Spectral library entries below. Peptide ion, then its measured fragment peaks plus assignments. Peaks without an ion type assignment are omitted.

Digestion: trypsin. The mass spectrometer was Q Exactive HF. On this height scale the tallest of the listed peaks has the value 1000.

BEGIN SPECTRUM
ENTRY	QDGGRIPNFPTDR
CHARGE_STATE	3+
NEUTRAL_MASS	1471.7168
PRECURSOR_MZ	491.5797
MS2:
120.081 (1000) <imm. F>
158.092 (132) <y1-NH3>
175.119 (783) <y1>
212.102 (333) <PN internal>
216.099 (104) <a2>
226.082 (151) <b2-H2O>
244.093 (108) <b2>
271.149 (89) <GGR internal>
290.144 (123) <y2>
391.193 (298) <y3>
470.232 (134) <y4-H2O>
471.221 (99) <y4-NH3>
488.247 (900) <y4>
497.208 (359) <b5-NH3>
610.293 (209) <b6-NH3>
615.325 (91) <y11^2>
635.309 (94) <y5>
821.384 (364) <b8-NH3>
846.407 (176) <y7>
END SPECTRUM
Confidence in the match: 99%

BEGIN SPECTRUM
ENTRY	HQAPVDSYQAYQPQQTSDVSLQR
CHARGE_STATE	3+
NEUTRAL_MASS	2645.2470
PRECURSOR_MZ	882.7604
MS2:
136.076 (1000) <imm. Y>
141.102 (36) <AP-CO internal>
158.092 (33) <y1-NH3>
169.096 (44) <AP internal>
169.134 (62) <PV-CO internal>
172.109 (37) <QA-CO internal>
173.129 (62) <SL-CO internal>
175.119 (148) <y1>
197.128 (48) <PV internal>
198.123 (61) <QP-CO internal>
200.103 (62) <QA internal>
201.124 (35) <SL internal>
226.118 (269) <QP internal>
230.113 (34) <QT internal>
243.145 (40) <y4-H2O^2>
249.097 (61) <b2-NH3>
257.123 (30) <QQ internal>
266.123 (122) <b2>
286.148 (33) <y2-NH3>
292.128 (165) <YQ internal>
303.178 (35) <y2>
312.155 (89) <PVD internal>
319.151 (75) <b3-H2O>
337.156 (148) <b3>
354.178 (108) <QPQ internal>
363.168 (42) <YQA internal>
416.260 (64) <y3>
455.224 (32) <PQQT internal>
503.294 (199) <y4>
516.247 (28) <b5-NH3>
533.282 (97) <b5>
549.252 (52) <b10^2>
572.287 (36) <y10-H2O^2>
602.363 (268) <y5>
621.315 (36) <y11-NH3^2>
629.820 (45) <y11^2>
648.311 (133) <b6>
657.283 (31) <PQQTSD internal>
717.319 (156) <b7-H2O>
735.345 (228) <b7>
804.423 (187) <y7>
880.391 (61) <b8-H2O>
898.411 (134) <b8>
905.469 (189) <y8>
1015.518 (34) <y9-H2O>
1016.497 (82) <y9-NH3>
1026.462 (109) <b9>
1033.532 (175) <y9>
1097.491 (195) <b10>
1144.562 (50) <y10-NH3>
1161.593 (64) <y10>
1240.612 (37) <y11-H2O>
1241.620 (62) <y11-NH3>
1258.638 (747) <y11>
1369.675 (54) <y12-NH3>
1386.687 (39) <y12>
1388.613 (91) <b12>
1549.765 (38) <y13>
END SPECTRUM
Confidence in the match: 99%